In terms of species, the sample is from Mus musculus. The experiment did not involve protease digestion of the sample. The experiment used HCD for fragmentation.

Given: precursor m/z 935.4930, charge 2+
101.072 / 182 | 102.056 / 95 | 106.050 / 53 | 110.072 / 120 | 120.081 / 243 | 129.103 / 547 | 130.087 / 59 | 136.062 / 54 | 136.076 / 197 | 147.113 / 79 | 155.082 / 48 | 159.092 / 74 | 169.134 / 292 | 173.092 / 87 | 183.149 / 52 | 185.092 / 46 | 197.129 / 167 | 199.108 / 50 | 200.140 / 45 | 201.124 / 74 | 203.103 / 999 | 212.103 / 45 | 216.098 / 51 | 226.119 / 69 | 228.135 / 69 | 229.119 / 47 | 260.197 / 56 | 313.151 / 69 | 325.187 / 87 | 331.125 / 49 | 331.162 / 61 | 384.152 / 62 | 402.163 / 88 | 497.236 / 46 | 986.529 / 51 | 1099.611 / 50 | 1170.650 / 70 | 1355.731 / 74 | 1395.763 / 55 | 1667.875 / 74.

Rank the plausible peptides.
ATGGDINAAIERLLGSQPS, confident, 99%

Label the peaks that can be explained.
- 101.072: immonium Q
- 102.056: immonium E
- 106.050: y1
- 155.082: b2-H2O
- 173.092: b2
- 185.092: y2-H2O
- 200.140: internal IN-CO
- 201.124: internal DI-CO
- 203.103: y2
- 212.103: b3-H2O
- 216.098: internal SQ
- 226.119: internal QP
- 228.135: internal IN
- 229.119: internal DI
- 313.151: y3-H2O
- 331.125: internal TGGD
- 331.162: y3
- 384.152: b5-H2O
- 402.163: b5
- 497.236: b6-H2O
- 986.529: y9
- 1099.611: y10
- 1170.650: y11
- 1355.731: y13
- 1395.763: b14
- 1667.875: b17

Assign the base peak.
The peak at m/z 203.103 is y2: the last 2 residues (PS), charge 1+.

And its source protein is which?
Ubiquilin-1 (Ubqln1, Q8R317), residues 564 to 582 (not unique: other genes encoding it, 1).

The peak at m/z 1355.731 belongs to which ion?
m/z 1355.731 = y13; the last 13 residues (NAAIERLLGSQPS), charge 1+.

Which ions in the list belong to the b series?
b2, b5, b14 and b17.